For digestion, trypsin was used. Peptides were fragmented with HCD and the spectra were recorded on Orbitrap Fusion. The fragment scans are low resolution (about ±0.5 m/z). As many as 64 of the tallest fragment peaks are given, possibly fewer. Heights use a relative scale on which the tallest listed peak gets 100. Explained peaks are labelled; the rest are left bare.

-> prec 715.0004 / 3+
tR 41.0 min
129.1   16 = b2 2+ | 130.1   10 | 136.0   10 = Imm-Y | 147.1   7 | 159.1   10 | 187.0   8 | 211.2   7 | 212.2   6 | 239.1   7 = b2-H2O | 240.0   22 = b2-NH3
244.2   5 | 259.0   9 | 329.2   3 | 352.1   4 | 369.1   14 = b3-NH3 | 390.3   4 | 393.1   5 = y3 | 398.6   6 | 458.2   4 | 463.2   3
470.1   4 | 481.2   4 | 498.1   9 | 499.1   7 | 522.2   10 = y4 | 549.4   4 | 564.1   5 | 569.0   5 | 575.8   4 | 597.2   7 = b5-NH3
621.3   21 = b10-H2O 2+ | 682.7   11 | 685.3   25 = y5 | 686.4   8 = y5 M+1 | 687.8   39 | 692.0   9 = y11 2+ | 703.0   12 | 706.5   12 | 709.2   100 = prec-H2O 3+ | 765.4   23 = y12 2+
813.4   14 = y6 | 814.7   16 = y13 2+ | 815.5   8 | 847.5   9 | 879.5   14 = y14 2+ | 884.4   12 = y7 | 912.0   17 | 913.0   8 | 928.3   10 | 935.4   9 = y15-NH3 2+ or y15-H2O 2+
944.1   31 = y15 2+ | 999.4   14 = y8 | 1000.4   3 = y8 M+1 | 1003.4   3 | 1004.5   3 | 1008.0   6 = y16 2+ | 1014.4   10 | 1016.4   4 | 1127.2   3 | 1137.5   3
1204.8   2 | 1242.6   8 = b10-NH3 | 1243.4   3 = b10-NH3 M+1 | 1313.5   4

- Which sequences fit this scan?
  QQEEVFRNLDAQYEM[Oxidation]AR
Chance of being right: 99%

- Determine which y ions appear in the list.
  y3, y4, y5, y6, y7, y8, y11, y12, y13, y14, y15 and y16.

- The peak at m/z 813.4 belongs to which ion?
  That peak, m/z 813.4, is y6: the last 6 residues (QYEMAR), charge 1+.